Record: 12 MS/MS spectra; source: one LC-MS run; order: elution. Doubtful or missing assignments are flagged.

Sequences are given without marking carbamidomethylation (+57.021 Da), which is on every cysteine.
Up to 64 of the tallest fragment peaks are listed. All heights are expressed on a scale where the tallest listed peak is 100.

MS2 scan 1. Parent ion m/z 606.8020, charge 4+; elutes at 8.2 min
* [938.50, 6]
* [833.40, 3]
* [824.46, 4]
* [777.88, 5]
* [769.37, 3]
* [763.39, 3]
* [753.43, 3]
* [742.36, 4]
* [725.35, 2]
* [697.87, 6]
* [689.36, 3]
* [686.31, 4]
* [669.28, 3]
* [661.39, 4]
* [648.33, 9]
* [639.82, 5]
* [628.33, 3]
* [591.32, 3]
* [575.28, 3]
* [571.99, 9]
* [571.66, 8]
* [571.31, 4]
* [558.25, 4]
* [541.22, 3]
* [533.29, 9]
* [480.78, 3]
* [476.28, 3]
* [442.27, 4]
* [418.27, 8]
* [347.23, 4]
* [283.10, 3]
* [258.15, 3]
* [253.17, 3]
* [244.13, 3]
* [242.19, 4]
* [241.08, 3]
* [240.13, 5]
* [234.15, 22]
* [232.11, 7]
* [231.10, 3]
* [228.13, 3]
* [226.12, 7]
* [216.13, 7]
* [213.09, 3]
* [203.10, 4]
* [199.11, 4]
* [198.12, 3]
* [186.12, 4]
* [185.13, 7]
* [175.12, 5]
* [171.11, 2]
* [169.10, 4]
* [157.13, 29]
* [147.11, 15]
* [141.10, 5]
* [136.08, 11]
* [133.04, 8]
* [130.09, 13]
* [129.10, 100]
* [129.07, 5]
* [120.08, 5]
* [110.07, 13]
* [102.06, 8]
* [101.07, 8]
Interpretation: ALKEEGNQCVNDKNYKDALSK (near certain, 99%)
Calculated monoisotopic mass: 2423.1751 Da
Peak identities: Q immonium = 101.07, E immonium = 102.06, y1-H2O = 129.10, y1-NH3 = 130.09, C(cam) immonium = 133.04, Y immonium = 136.08, y1 = 147.11, a2 = 157.13, b2 = 185.13, y2-H2O = 216.13, y2 = 234.15, int. LK = 242.19, int. DK = 244.13, y5-H2O++ = 258.15, y3 = 347.23, y4 = 418.27, b4 = 442.27, y5 = 533.29, b5 = 571.31, y10++ = 591.32, b6 = 628.33, y11-NH3++ = 639.82, y11++ = 648.33, y6 = 661.39, y12-NH3++ = 689.36, y12++ = 697.87, b7-NH3 = 725.35, y13-NH3++ = 769.37, y13++ = 777.88, y7 = 824.46, y14-NH3++ = 833.40, y8 = 938.50

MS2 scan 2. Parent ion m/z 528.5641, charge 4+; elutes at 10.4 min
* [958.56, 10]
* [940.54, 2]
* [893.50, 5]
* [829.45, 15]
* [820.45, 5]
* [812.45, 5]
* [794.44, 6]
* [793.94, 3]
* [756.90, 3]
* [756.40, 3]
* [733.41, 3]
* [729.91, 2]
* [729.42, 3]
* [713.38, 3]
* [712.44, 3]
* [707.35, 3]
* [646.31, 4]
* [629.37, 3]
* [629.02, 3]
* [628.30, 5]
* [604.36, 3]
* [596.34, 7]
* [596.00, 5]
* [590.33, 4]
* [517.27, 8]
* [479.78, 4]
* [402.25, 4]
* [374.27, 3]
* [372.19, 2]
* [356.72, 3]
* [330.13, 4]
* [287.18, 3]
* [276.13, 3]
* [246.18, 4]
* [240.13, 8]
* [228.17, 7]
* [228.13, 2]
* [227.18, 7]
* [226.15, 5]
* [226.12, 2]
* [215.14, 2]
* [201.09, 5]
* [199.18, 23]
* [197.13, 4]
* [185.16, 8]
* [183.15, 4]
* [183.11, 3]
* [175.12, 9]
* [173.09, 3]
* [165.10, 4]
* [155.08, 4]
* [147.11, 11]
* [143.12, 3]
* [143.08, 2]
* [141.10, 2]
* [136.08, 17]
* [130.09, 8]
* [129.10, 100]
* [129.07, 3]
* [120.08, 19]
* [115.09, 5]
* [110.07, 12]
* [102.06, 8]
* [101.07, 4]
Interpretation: LLVKAEELEKPKETEKVK (near certain, 99%)
Calculated monoisotopic mass: 2110.2249 Da
Peak identities: E immonium = 102.06, y1-H2O = 129.10, y1-NH3 = 130.09, y1 = 147.11, a2 = 199.18, b2 = 227.18, y2-H2O = 228.17, y2 = 246.18, int. AEE = 330.13, y3 = 374.27, y8++ = 479.78, y15+++ = 596.00, y15+++ isotope = 596.34, y5 = 604.36, y16+++ = 629.02, int. PKETEK = 713.38, y12++ = 729.42, y6 = 733.41, y13++ = 793.94, y13++ isotope = 794.44, y14-H2O++ = 820.45, y14++ = 829.45, y15++ = 893.50, y8-H2O = 940.54, y8 = 958.56

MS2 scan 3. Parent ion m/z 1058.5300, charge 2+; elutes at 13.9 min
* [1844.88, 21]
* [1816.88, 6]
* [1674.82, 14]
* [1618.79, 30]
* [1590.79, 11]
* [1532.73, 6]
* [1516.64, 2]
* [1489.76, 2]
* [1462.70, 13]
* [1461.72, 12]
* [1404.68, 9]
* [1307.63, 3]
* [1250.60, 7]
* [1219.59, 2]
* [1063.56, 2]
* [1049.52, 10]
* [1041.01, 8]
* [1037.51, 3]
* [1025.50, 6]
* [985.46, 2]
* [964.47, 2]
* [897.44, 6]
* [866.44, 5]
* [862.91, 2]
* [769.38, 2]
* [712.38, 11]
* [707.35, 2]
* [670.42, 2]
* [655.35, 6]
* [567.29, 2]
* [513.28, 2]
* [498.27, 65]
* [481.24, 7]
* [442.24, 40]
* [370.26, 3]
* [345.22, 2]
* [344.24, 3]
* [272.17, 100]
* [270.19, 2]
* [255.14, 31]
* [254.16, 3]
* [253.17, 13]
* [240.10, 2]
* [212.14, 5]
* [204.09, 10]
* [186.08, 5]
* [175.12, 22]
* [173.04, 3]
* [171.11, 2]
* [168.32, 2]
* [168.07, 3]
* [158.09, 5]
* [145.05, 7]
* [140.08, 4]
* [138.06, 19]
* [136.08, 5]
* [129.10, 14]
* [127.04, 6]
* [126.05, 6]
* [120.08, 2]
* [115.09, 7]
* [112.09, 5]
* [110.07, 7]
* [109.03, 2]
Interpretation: LRGDAAAGPGPGAGAGAAAEPEPR (near certain, 99%)
Calculated monoisotopic mass: 2115.0457 Da
Peak identities: R-NH3 immonium = 112.09, y1-NH3 = 158.09, y1 = 175.12, b2-NH3 = 253.17, y2-H2O = 254.16, y2-NH3 = 255.14, b2 = 270.19, y2 = 272.17, b4 = 442.24, y4-NH3 = 481.24, y4 = 498.27, b5 = 513.28, b6-NH3 = 567.29, b7 = 655.35, b8 = 712.38, y7 = 769.38, b10 = 866.44, y9 = 897.44, y11 = 1025.50, parent-H2O++ = 1049.52, y14 = 1250.60, y15 = 1307.63, y16 = 1404.68, y17 = 1461.72, b19 = 1489.76, y18 = 1532.73, a20 = 1590.79, b20 = 1618.79, y20 = 1674.82, b22 = 1844.88

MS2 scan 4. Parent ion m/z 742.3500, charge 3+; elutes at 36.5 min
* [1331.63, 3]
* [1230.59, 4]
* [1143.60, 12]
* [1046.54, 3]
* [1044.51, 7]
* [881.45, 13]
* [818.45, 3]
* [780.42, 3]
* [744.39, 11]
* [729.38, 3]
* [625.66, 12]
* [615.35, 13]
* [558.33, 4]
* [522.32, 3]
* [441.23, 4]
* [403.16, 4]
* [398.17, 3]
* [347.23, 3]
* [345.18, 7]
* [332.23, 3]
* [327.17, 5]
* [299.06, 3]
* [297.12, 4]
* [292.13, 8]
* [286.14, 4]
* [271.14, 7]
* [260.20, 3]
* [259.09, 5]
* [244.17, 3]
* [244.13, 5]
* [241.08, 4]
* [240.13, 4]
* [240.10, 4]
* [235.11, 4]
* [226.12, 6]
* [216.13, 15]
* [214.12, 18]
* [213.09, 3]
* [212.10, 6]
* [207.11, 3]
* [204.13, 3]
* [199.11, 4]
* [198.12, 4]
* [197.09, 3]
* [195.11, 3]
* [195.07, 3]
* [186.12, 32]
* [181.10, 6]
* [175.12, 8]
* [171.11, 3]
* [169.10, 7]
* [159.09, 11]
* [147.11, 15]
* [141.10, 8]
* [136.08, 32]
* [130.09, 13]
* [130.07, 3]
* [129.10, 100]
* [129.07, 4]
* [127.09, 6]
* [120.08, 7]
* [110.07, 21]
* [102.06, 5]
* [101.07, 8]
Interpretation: SKEEYQQTWYHEGPNSLK as its M+1 isotope (very likely, 90%)
Calculated monoisotopic mass: 2223.0233 Da
Peak identities: Q immonium = 101.07, E immonium = 102.06, H immonium = 110.07, y1-H2O = 129.10, y1-NH3 = 130.09, Y immonium = 136.08, y1 = 147.11, W immonium = 159.09, b2-H2O = 198.12, b2-NH3 = 199.11, b2 = 216.13, y2 = 260.20, b3-H2O = 327.17, b3 = 345.18, y3 = 347.23, y8++ = 441.23, y5 = 558.33, y6 = 615.35, y7 = 744.39, y8 = 881.45, y9 = 1044.51, y10 = 1230.59, y11 = 1331.63

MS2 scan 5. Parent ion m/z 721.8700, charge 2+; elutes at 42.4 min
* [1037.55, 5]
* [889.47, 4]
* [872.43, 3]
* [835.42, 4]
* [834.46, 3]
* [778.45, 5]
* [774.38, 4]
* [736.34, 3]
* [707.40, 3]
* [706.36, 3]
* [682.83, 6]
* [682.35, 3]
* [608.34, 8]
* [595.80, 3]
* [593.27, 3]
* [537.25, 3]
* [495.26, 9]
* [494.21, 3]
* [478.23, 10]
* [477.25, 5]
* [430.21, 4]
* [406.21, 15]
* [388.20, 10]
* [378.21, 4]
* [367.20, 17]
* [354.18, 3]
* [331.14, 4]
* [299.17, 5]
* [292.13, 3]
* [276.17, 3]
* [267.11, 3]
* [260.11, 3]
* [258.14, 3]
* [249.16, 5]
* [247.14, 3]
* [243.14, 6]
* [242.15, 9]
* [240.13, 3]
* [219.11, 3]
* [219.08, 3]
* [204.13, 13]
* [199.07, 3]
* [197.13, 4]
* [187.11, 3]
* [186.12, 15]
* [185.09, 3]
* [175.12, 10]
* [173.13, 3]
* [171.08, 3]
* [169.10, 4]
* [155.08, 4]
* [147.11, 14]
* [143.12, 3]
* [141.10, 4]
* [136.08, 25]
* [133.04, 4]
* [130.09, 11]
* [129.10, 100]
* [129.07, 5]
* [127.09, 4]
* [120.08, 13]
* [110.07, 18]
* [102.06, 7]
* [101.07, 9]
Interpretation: GGKYMQAVIQYGK (very likely, 90%)
Calculated monoisotopic mass: 1441.7388 Da
Peak identities: Q immonium = 101.07, y1-H2O = 129.10, y1-NH3 = 130.09, Y immonium = 136.08, y1 = 147.11, y2-H2O = 186.12, y2-NH3 = 187.11, y2 = 204.13, b3 = 243.14, int. QAV = 299.17, int. MQA = 331.14, y3 = 367.20, a4 = 378.21, b4-H2O = 388.20, b4 = 406.21, int. MQAV = 430.21, y4-H2O = 477.25, y4-NH3 = 478.23, int. YMQA = 494.21, y4 = 495.26, b5 = 537.25, y5 = 608.34, y6 = 707.40, b7 = 736.34, y7 = 778.45, b8 = 835.42, y8-NH3 = 889.47, y9 = 1037.55

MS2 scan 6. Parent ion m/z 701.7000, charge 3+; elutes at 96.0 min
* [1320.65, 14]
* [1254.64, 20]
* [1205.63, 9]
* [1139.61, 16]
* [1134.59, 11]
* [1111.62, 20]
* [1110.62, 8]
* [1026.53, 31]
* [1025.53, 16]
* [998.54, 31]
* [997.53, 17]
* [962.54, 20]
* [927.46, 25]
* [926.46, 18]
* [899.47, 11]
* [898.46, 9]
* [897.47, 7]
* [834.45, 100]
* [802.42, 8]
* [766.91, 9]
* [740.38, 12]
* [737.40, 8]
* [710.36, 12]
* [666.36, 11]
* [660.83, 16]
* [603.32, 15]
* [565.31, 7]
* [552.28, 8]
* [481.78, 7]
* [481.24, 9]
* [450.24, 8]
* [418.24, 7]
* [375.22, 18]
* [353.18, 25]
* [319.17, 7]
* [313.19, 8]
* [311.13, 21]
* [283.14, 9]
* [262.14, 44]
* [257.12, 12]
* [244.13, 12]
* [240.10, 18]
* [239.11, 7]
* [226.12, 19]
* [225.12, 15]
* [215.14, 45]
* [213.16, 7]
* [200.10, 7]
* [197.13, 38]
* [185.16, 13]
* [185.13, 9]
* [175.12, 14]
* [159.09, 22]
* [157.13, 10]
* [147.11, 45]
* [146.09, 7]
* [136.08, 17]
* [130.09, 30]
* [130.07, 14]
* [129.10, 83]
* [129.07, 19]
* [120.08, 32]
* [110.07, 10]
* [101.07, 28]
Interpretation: EIQQALVDAGDKPATFVGSR as its M+1 isotope (very likely, 90%)
Calculated monoisotopic mass: 2101.0804 Da
Peak identities: Q immonium = 101.07, F immonium = 120.08, y1 = 175.12, a2 = 215.14, b2-H2O = 225.12, int. VGS-H2O = 226.12, int. VGS = 244.13, int. QAL = 313.19, y3 = 319.17, b3-H2O = 353.18, y4 = 418.24, b4-H2O = 481.24, y9++ = 481.78, b5-H2O = 552.28, y5 = 565.31, y12++ = 603.32, y13++ = 660.83, y6 = 666.36, y14++ = 710.36, y7 = 737.40, y15++ = 766.91, y16++ = 802.42, y8 = 834.45, b8 = 897.47, y9 = 962.54, a10 = 997.53, a10 isotope = 998.54, b10 = 1025.53, b10 isotope = 1026.53, y11 = 1134.59, y12 = 1205.63, y13 = 1320.65

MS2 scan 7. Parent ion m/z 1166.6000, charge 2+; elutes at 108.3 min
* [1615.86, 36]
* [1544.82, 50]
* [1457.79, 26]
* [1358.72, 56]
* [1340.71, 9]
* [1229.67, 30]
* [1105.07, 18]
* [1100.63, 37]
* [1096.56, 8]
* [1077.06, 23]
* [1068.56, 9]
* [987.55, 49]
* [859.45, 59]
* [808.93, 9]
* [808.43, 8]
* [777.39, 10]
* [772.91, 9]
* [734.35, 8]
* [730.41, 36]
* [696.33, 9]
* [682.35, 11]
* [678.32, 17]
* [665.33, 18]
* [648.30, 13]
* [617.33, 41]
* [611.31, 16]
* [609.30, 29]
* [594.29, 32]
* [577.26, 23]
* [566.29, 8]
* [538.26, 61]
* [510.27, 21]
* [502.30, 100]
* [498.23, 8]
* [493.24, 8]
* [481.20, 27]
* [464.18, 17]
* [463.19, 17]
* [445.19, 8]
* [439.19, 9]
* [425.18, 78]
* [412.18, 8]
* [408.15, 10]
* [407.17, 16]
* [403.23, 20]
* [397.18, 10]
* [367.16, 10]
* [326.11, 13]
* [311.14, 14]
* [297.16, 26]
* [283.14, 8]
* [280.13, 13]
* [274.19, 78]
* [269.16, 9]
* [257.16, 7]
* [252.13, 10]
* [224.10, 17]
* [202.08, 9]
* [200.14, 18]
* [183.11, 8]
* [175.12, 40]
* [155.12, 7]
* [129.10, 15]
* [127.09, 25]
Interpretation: [+42.0106]-M[+15.9949]VNSNLASVEELKEIDVEVR (very likely, 90%)
Calculated monoisotopic mass: 2331.1628 Da
Peak identities: y1 = 175.12, int. NS = 202.08, y2-NH3 = 257.16, y2 = 274.19, y3 = 403.23, y4 = 502.30, y5 = 617.33, y6 = 730.41, y13++ = 772.91, y14++ = 808.43, y14++ isotope = 808.93, y7 = 859.45, y8 = 987.55, y9 = 1100.63, y10 = 1229.67, y11-H2O = 1340.71, y11 = 1358.72, y12 = 1457.79, y13 = 1544.82, y14 = 1615.86

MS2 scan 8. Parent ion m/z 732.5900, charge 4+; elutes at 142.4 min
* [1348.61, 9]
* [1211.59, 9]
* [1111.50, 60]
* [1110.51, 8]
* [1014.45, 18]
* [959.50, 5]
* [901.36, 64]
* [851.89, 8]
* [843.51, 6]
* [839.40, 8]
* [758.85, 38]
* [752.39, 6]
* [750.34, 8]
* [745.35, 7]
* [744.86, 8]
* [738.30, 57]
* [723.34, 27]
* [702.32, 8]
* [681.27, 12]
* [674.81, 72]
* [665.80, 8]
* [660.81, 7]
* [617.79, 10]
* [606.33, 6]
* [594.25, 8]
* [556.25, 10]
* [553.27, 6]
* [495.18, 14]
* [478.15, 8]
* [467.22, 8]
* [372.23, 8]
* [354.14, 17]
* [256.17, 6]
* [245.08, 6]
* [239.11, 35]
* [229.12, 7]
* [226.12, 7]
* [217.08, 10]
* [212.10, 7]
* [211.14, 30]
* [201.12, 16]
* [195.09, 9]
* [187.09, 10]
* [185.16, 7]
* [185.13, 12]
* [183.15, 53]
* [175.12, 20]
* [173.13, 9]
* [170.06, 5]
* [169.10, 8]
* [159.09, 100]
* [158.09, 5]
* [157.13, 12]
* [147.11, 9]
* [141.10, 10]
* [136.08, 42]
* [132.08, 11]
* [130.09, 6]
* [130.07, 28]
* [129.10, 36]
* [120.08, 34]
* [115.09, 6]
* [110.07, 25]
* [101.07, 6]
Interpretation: THDLTLASHEENPAWLPLYGSVCCR as its M+1 isotope (very likely, 90%)
Calculated monoisotopic mass: 2925.3538 Da
Peak identities: H immonium = 110.07, Y immonium = 136.08, int. PA-CO = 141.10, int. LA-CO = 157.13, y1-NH3 = 158.09, W immonium = 159.09, int. PA = 169.10, y1 = 175.12, int. LP-CO = 183.15, int. LA = 185.13, int. DL-CO = 201.12, int. LP = 211.14, int. NP = 212.10, int. DL = 229.12, b2 = 239.11, b3 = 354.14, b4 = 467.22, y3-NH3 = 478.15, y3 = 495.18, b10++ = 553.27, y9++ = 556.25, y4 = 594.25, b11++ = 617.79, b12-H2O++ = 665.80, b12++ = 674.81, b13++ = 723.34, y6 = 738.30, b14-NH3++ = 750.34, b7 = 752.39, b14++ = 758.85, b15++ = 851.89, y7 = 901.36, y8 = 1014.45, y9 = 1111.50, b12 = 1348.61

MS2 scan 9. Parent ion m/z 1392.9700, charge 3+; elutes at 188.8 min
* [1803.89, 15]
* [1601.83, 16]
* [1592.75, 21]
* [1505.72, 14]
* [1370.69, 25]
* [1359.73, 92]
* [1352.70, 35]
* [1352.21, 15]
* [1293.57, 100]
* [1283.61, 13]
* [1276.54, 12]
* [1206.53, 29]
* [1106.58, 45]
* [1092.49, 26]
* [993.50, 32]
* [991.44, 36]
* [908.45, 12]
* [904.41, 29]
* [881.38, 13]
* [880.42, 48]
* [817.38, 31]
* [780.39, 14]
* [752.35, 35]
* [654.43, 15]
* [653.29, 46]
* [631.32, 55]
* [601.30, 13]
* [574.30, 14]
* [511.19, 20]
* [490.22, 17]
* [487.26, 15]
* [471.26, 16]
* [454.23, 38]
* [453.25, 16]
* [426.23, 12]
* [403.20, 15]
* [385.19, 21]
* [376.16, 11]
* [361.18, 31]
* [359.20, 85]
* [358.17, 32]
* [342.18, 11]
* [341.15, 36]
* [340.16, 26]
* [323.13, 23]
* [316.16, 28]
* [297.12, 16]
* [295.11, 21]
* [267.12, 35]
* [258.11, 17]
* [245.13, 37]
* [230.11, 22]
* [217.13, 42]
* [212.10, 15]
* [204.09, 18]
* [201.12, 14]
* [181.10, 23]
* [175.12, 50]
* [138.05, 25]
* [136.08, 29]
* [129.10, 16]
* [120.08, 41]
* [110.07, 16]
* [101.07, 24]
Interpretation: [+42.0106]-MYTDIQEPM[+15.9949]LSAAQEQFGGNPFASLVSNTSSGEGSQPSR (toss-up, 60%); alternatively [+42.0106]-M[+15.9949]YTDIQEPMLSAAQEQFGGNPFASLVSNTSSGEGSQPSR (long shot, 30%)
The doubt is over which residue is modified.
Peak identities, assuming the first: Q immonium = 101.07, F immonium = 120.08, Y immonium = 136.08, y1 = 175.12, int. SAA-H2O = 212.10, int. SAA = 230.11, y6++ = 316.16, y3-NH3 = 342.18, int. SAAQ = 358.17, y3 = 359.20, int. FGGN = 376.16, int. PFAS = 403.20, y4 = 487.26, y5 = 574.30, y6 = 631.32, y8 = 817.38, y9 = 904.41, y10 = 991.44, y11 = 1092.49, y12 = 1206.53, y13-NH3 = 1276.54, y13 = 1293.57, y15 = 1505.72, y16 = 1592.75

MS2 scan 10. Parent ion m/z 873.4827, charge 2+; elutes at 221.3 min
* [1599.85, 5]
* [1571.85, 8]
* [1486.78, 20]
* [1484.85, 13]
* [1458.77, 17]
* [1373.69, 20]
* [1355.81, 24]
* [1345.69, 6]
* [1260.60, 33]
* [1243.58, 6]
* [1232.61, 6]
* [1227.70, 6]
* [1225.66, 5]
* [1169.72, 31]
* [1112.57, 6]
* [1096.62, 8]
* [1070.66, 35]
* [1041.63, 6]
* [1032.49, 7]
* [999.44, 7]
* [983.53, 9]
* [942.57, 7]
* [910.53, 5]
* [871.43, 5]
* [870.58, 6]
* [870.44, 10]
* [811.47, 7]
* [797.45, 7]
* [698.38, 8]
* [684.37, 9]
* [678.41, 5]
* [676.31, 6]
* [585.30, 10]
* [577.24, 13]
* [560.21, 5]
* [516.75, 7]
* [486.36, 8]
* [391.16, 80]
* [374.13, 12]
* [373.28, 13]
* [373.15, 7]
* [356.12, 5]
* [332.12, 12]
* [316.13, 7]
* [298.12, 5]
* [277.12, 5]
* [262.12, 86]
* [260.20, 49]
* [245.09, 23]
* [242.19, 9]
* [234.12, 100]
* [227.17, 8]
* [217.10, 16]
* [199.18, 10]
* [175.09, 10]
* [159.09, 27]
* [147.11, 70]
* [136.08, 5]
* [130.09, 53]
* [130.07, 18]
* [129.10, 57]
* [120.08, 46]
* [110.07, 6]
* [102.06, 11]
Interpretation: NFEWVAERVELLLK (near certain, 99%)
Calculated monoisotopic mass: 1744.9512 Da
Peak identities: E immonium = 102.06, F immonium = 120.08, y1-H2O = 129.10, y1-NH3 = 130.09, y1 = 147.11, W immonium = 159.09, int. LL-CO = 199.18, int. LL = 227.17, a2 = 234.12, y2-H2O = 242.19, b2-NH3 = 245.09, y2 = 260.20, b2 = 262.12, int. FE = 277.12, int. EW-H2O = 298.12, int. EW = 316.13, b3-H2O = 373.15, y3 = 373.28, b3-NH3 = 374.13, b3 = 391.16, y4 = 486.36, b8++ = 516.75, b4-NH3 = 560.21, b4 = 577.24, b5 = 676.31, y11++ = 678.41, y7 = 870.58, b8 = 1032.49, y9 = 1070.66, y10 = 1169.72, a10 = 1232.61, b10-NH3 = 1243.58, b10 = 1260.60, a11 = 1345.69, y11 = 1355.81, b11 = 1373.69, a12 = 1458.77, y12 = 1484.85, b12 = 1486.78, a13 = 1571.85, b13 = 1599.85

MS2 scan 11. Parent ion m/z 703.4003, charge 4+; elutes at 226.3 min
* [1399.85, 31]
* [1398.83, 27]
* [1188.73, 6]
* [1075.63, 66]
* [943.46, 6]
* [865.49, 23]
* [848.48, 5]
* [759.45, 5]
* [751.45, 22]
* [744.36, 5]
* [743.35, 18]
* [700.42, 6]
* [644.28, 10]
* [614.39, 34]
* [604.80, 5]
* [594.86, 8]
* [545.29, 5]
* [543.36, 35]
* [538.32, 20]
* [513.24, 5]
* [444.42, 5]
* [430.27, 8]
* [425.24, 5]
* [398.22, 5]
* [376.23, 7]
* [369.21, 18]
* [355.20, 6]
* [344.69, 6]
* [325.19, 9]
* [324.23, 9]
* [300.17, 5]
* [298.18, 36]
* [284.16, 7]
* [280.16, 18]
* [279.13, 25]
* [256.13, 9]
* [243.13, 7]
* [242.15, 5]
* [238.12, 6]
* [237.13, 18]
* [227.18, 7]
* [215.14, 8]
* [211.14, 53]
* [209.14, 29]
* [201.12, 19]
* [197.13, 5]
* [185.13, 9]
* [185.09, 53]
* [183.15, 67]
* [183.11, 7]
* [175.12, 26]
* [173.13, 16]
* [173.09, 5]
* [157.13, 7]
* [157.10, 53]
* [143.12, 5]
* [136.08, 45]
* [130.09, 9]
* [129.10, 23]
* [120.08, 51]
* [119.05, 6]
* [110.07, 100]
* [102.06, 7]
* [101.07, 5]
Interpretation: SPLATTVMDFIHVPILPLNHALLAAR (very likely, 90%)
Calculated monoisotopic mass: 2809.5677 Da
Peak identities: H immonium = 110.07, F immonium = 120.08, a2 = 157.10, int. LA-CO = 157.13, int. AT = 173.09, int. TV-CO = 173.13, y1 = 175.12, int. TV-H2O = 183.11, int. PL-CO = 183.15, b2 = 185.09, int. LA = 185.13, int. VP = 197.13, int. TV = 201.12, int. HV-CO = 209.14, int. PL = 211.14, int. IL = 227.18, int. HV = 237.13, b3-H2O = 280.16, b3 = 298.18, y3-NH3 = 300.17, int. PIL = 324.23, int. PLN = 325.19, b4 = 369.21, y7++ = 376.23, int. FIH = 398.22, y4 = 430.27, int. DFIH = 513.24, y10++ = 538.32, y5 = 543.36, y11++ = 594.86, y6 = 614.39, y7 = 751.45, y8-NH3 = 848.48, y8 = 865.49, y10 = 1075.63, y11 = 1188.73

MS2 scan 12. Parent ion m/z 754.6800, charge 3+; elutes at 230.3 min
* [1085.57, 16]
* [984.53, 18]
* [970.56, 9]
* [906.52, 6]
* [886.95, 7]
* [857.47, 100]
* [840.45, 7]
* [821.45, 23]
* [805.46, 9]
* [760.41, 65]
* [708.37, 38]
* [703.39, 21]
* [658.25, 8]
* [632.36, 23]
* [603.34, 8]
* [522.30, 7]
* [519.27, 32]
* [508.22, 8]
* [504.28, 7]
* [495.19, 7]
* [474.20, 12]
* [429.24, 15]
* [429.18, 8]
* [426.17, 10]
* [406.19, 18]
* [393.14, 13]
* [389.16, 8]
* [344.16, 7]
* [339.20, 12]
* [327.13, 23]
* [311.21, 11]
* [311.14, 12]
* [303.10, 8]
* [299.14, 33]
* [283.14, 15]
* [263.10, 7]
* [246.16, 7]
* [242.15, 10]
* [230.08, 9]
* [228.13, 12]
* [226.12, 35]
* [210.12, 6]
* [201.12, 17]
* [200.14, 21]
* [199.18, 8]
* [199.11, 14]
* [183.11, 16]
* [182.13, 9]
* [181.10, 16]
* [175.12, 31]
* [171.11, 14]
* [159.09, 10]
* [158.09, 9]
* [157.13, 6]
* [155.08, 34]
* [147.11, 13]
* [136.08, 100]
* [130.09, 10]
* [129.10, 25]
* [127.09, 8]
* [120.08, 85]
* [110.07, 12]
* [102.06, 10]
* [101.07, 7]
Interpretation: YYFYDN[+0.9840]YFDLPGALLCAR (very likely, 95%); alternatively YYFYDNYFDLPGALLCAR as its M+1 isotope (long shot, 5%)
Deamidation and a 13C precursor both add about 1 Da.
Calculated monoisotopic mass: 2261.0139 Da
Peak identities, assuming the first: F immonium = 120.08, int. PG-CO = 127.09, Y immonium = 136.08, int. PG = 155.08, y1-NH3 = 158.09, y1 = 175.12, int. PGA = 226.12, int. GAL = 242.15, y2 = 246.16, int. FD = 263.10, int. YF-CO = 283.14, a2 = 299.14, int. YF = 311.14, b2 = 327.13, int. LPGA = 339.20, y3-NH3 = 389.16, y3 = 406.19, int. FYD = 426.17, y8++ = 429.24, b3 = 474.20, y4 = 519.27, y5 = 632.36, y6 = 703.39, y7 = 760.41, y8-NH3 = 840.45, y8 = 857.47, y9 = 970.56, y10 = 1085.57

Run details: Organism(s): Homo sapiens. Recorded for this sample: strain: ZR-75-1; material: cultured breast cancer cells; health: breast carcinoma cell line; method: label-free LC-MS/MS, Q Exactive. The digest was prepared with trypsin. Frag. method: HCD.